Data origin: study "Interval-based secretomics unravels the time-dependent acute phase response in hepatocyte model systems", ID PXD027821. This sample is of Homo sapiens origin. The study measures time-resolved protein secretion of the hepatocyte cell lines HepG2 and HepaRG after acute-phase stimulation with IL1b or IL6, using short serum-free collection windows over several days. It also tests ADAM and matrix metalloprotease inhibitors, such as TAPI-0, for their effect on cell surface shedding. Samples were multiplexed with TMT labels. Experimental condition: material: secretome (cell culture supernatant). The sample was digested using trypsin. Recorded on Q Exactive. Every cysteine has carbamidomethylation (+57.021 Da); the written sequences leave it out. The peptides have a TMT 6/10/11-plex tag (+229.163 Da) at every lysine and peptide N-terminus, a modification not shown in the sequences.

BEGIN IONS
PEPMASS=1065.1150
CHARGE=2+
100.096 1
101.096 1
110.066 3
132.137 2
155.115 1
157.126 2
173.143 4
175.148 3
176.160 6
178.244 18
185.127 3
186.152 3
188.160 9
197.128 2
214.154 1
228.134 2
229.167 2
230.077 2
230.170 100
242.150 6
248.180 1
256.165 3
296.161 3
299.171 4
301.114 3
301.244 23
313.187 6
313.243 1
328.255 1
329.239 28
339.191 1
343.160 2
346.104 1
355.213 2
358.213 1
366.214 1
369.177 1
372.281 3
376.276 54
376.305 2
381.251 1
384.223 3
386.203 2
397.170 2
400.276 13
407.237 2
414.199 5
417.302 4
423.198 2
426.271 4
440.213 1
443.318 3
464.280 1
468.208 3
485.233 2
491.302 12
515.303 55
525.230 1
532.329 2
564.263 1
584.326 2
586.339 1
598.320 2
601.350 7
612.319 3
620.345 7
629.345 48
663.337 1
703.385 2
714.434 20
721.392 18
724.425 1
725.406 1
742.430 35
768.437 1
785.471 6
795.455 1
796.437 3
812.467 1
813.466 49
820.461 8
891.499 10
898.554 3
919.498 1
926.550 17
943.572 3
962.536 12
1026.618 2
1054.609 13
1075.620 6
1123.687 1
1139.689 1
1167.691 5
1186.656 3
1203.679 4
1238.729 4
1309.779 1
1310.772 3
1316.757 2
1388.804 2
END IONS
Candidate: VADNLAIQLAAVTEDK, probability 0.99
Formula: C88[13C]8H163N21[15N]2O30 | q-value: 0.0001 | From protein: Interleukin enhancer-binding factor 3 (ILF3, Q12906) | Residues: 128-143 | Organism: Homo sapiens
Assigned peaks: 185.127: int LA | 214.154: int IQ-CO | 228.134: int NL | 230.077: int DN | 230.170: tag ion | 242.150: int IQ | 256.165: int LAA | 299.171: int NLA | 301.114: int ADN | 301.244: a1 | 313.187: int AIQ | 329.239: b1 | 343.160: int DNL | 372.281: a2 | 376.276: y1 | 384.223: int QLAA | 400.276: b2 | 414.199: int ADNL | 426.271: int LAIQ | 491.302: y2 | 515.303: b3 | 601.350: a4 | 612.319: b4-NH3 | 620.345: y3 | 629.345: b4 | 703.385: y4-H2O | 714.434: a5 | 721.392: y4 | 724.425: b5-H2O | 725.406: b5-NH3 | 742.430: b5 | 785.471: a6 | 795.455: b6-H2O | 796.437: b6-NH3 | 813.466: b6 | 820.461: y5 | 891.499: y6 | 898.554: a7 | 926.550: b7 | 962.536: y7 | 1026.618: a8 | 1054.609: b8 | 1075.620: y8 | 1167.691: b9 | 1186.656: y9-NH3 | 1203.679: y9 | 1238.729: b10 | 1309.779: b11 | 1316.757: y10